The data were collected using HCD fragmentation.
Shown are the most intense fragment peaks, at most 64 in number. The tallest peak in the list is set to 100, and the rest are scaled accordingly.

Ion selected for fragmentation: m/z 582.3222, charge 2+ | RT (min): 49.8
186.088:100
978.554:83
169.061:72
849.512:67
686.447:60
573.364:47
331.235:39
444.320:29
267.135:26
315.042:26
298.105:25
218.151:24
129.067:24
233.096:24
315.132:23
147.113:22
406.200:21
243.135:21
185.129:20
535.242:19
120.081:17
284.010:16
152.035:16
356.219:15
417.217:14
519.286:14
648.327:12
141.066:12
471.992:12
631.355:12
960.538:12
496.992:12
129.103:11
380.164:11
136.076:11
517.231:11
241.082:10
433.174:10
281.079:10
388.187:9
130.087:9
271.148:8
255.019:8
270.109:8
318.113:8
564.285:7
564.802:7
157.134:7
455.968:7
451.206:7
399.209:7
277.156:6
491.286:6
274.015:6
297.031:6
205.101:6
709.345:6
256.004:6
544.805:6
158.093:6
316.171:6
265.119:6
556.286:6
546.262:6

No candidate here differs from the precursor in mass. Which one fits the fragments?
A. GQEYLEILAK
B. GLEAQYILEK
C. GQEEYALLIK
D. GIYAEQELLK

Candidate A.

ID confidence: 99%
What each peak is: {"129.103": "y1-H2O", "130.087": "y1-NH3", "136.076": "imm. Y", "147.113": "y1", "157.134": "int(LA-CO)", "158.093": "a2", "169.061": "b2-NH3", "185.129": "int(LA)", "186.088": "b2", "218.151": "y2", "243.135": "int(LE)", "277.156": "int(YL)", "298.105": "b3-NH3", "315.132": "b3", "331.235": "y3", "356.219": "int(LEI)", "388.187": "int(EYL-H2O)", "406.200": "int(EYL)", "444.320": "y4", "519.286": "int(YLEI)", "535.242": "int(EYLE)", "544.805": "y9-H2O++", "573.364": "y5", "686.447": "y6", "849.512": "y7", "960.538": "y8-H2O", "978.554": "y8"}